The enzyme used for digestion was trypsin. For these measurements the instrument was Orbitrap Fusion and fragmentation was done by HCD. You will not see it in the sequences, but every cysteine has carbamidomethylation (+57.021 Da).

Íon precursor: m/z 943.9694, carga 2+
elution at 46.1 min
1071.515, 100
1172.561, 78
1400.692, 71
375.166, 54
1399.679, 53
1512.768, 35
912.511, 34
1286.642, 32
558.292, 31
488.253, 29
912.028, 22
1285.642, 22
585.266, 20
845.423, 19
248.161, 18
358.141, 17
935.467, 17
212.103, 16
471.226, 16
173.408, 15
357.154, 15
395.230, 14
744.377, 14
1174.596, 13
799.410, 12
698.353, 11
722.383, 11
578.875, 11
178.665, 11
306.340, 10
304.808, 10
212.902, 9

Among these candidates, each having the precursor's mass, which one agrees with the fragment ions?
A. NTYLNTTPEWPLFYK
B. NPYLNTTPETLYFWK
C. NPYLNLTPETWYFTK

The answer is C, NPYLNLTPETWYFTK.

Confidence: 0.99
Explained peaks:
| m/z | ion |
|---|---|
| 248.161 | y(2) |
| 395.230 | y(3) |
| 558.292 | y(4) |
| 744.377 | y(5) |
| 845.423 | y(6) |
| 1071.515 | y(8) |
| 1172.561 | y(9) |
| 1285.642 | y(10) |
| 1399.679 | y(11) |
| 1512.768 | y(12) |
| 212.103 | b(2) |
| 375.166 | b(3) |
| 488.253 | b(4) |
| 357.154 | b(3)-H2O |
| 358.141 | b(3)-NH3 |
| 471.226 | b(4)-NH3 |
| 585.266 | b(5)-NH3 |
| 698.353 | b(6)-NH3 |
| 935.467 | precursor-NH3++ |
| 1286.642 | y(10) isotope |
| 1400.692 | y(11) isotope |